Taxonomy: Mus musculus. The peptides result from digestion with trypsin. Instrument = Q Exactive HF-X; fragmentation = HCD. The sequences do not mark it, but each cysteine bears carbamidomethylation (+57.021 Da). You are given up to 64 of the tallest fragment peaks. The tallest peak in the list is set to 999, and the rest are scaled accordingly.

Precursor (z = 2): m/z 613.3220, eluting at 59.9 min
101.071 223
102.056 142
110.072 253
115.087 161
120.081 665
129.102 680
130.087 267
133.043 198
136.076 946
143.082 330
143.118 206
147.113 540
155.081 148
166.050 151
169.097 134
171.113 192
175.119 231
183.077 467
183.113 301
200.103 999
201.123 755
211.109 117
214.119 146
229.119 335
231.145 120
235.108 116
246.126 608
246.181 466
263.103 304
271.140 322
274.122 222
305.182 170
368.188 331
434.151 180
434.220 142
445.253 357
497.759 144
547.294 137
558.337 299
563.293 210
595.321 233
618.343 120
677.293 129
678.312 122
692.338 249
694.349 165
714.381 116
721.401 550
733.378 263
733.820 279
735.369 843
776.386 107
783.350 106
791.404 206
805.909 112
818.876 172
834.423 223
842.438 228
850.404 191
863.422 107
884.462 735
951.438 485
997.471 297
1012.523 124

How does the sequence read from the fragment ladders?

The neutral mass calculated from the precursor m/z 613.3220 and charge 2+ is 1224.629 Da.

Stepping through the y ions from the C-terminus, beginning from water plus a proton (19.018):
y1 175.119: +156.101 = R
y(n) 445.253: +270.134 = perhaps N + R (order unknown)
y(n) 558.337: +113.084 = L/I
y(n) 721.401: +163.064 = Y
y(n) 884.462: +163.061 = Y
y(n) 1012.523: +128.061 = Q
Spacing between the final y ion and MH+: 213.11 = perhaps G + R, or N + V (order unknown)

Reading from the N-terminal end, the b series starts at a proton (1.007):
b2 143.082: +142.075 = a gap consistent with A + A
b3 214.119: +71.037 = A

Putting the steps together: [142.075]AQYYL[270.134]R. This is not a full sequence. Any L could be I.

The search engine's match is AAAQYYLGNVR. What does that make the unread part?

142.075 = AA (calculated 142.074)
270.134 = GNV (calculated 270.133)
Total: 1224.625 Da calculated, 1224.629 Da from the precursor.

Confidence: 99%
Fragment assignments: 136.076 -> immonium Y, 884.462 -> y7, 721.401 -> y6, 445.253 -> y4, 143.082 -> b2, 271.140 -> int. AAQ, 558.337 -> y5, 175.119 -> y1, 101.071 -> immonium Q, 115.087 -> a2, 214.119 -> b3, 434.220 -> y7-17(2+), 1012.523 -> y8